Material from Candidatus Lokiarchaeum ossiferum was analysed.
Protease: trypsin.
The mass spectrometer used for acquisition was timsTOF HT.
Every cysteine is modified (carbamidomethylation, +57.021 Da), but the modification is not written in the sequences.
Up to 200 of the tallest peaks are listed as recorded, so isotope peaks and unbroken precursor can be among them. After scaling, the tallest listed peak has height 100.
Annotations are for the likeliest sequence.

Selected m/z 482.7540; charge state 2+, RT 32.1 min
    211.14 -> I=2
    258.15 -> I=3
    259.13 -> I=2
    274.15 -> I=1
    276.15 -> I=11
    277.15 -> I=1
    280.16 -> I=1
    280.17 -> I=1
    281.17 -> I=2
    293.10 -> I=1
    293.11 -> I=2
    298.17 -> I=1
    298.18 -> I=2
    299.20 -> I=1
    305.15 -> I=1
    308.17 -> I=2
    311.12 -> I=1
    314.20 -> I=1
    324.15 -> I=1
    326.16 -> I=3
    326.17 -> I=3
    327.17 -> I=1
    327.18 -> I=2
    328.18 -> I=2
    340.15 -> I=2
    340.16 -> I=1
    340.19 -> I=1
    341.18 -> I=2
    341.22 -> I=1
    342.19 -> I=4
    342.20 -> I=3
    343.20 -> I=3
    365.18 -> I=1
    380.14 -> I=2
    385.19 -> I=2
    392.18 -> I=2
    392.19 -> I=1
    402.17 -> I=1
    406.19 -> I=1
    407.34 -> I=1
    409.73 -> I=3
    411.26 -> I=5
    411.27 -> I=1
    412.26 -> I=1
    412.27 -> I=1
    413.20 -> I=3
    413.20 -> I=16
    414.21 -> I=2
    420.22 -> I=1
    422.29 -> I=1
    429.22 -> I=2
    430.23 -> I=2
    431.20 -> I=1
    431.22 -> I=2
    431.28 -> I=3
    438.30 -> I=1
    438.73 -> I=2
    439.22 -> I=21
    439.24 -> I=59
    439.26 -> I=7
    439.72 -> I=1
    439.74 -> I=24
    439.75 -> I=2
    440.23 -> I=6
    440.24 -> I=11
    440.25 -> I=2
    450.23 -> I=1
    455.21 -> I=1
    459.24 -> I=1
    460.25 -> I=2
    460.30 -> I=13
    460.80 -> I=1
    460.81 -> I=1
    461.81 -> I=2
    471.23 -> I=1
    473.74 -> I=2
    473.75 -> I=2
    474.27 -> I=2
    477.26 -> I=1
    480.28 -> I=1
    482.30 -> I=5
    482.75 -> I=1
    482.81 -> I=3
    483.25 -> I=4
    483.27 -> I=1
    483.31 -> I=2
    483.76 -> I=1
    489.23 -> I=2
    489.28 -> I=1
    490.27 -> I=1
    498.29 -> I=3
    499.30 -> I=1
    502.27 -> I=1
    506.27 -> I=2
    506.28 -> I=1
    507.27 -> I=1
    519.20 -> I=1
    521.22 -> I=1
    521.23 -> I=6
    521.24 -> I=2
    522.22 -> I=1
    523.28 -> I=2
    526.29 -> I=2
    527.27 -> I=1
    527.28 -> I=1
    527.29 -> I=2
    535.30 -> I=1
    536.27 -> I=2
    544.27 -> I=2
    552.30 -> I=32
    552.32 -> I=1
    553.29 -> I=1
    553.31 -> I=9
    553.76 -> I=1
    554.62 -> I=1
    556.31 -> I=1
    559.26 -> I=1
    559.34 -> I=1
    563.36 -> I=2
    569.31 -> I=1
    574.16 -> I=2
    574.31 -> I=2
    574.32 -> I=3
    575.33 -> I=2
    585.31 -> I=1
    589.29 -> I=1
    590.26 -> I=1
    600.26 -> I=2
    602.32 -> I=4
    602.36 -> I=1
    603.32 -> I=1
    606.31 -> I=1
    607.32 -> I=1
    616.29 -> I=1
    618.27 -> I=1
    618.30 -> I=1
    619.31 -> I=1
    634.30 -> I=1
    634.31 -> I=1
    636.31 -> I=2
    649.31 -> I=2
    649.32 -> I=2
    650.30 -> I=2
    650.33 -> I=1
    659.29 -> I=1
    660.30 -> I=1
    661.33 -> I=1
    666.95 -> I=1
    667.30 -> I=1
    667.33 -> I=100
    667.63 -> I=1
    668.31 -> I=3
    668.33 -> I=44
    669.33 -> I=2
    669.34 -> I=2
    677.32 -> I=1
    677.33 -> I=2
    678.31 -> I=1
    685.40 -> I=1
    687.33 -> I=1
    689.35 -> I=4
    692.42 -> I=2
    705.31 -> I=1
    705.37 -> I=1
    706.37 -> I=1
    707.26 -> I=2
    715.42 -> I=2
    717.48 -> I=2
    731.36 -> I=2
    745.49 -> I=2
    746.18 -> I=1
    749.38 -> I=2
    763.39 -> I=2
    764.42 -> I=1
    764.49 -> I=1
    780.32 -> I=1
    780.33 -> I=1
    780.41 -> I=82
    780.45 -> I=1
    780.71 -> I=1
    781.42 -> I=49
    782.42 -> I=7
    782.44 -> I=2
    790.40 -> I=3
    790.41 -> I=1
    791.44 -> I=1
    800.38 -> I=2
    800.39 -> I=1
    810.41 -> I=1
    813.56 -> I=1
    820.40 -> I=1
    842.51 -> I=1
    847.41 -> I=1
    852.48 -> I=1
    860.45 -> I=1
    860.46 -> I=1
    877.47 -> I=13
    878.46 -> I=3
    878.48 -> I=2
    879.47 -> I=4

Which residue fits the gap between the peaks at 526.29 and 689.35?
Observed difference: 163.06. Matching residue: tyrosine (Y). Residue mass: 163.06.

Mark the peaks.
int. PI = 211.14, y(2)-H2O = 258.15, y(2)-NH3 = 259.13, y(2) = 276.15, int. IY = 277.15, b(3)-H2O = 280.16, int. YE = 293.11, b(3) = 298.18, int. PID = 326.17, int. IDI = 342.20, int. DIY = 392.18, b(4) = 413.20, y(3) = 439.22, y(7)++ = 439.24, int. PIDI = 439.26, y(7)++ iso1 = 439.74, y(7)++ iso2 = 440.24, p-H2O++ = 473.75, p++ = 482.75, a(5) = 498.29, a(5) iso1 = 499.30, int. DIYE = 521.23, b(5) = 526.29, y(4) = 552.30, y(4) iso1 = 553.31, int. PIDIY = 602.32, int. PIDIY iso1 = 603.32, y(5)-H2O = 649.32, y(5)-NH3 = 650.30, y(5) = 667.33, y(5) iso1 = 668.33, y(5) iso2 = 669.33, y(5) iso2 = 669.34, b(6) = 689.35, y(6)-NH3 = 763.39, y(6) = 780.41, y(6) iso1 = 781.42, y(6) iso2 = 782.42, b(7)-H2O = 800.38, y(7)-NH3 = 860.45, y(7) = 877.47, y(7) iso1 = 878.48

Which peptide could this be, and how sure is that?
  SPIDIYEK (prob. 99%)

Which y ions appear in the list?
y2, y3, y4, y5, y6 and y7.

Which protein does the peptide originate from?
L-erythro-3,5-diaminohexanoate dehydrogenase N-terminal domain-containing protein (NEF87_002591, A0ABY6HUP6), residues 245 to 252.

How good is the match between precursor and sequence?
theoretical_mz=482.7529; error=+2.2 ppm.

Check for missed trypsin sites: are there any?
Count: 0.